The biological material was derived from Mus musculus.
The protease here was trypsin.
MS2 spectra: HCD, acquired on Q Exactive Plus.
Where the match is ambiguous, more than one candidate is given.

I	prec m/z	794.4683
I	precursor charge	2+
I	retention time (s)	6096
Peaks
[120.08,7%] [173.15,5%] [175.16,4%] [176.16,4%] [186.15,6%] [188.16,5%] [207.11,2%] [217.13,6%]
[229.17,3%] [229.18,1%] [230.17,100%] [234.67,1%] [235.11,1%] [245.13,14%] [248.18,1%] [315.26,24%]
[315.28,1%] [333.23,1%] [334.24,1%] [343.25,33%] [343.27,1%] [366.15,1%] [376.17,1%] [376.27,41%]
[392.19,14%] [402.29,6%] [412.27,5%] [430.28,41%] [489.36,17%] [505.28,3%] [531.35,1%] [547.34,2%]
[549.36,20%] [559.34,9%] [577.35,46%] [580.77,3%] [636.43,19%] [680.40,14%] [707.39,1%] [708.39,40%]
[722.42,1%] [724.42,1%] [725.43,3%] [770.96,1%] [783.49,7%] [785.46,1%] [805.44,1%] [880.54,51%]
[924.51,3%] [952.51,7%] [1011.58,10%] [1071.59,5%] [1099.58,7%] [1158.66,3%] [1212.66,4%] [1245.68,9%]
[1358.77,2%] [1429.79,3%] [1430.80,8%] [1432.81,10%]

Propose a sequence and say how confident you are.
[TMT6plex]-LSFMPFFLK[TMT6plex]
Certainty: 99%

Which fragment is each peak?
- Imm-F, 120.08
- int SF-CO, 207.11
- int PF-CO, 217.13
- tag ion, 230.17
- int SF, 235.11
- int PF, 245.13
- a1, 315.26
- b1, 343.25
- int SFM, 366.15
- int FMP, 376.17
- y1, 376.27
- int PFF, 392.19
- a2, 402.29
- b2-H2O, 412.27
- b2, 430.28
- y2, 489.36
- int PFFL, 505.28
- a3, 549.36
- b3-H2O, 559.34
- b3, 577.35
- y3, 636.43
- a4, 680.40
- b4, 708.39
- y4, 783.49
- parent-H2O^2, 785.46
- b5, 805.44
- y5, 880.54
- a6, 924.51
- b6, 952.51
- y6, 1011.58
- a7, 1071.59
- b7, 1099.58
- y7, 1158.66
- b8, 1212.66
- y8, 1245.68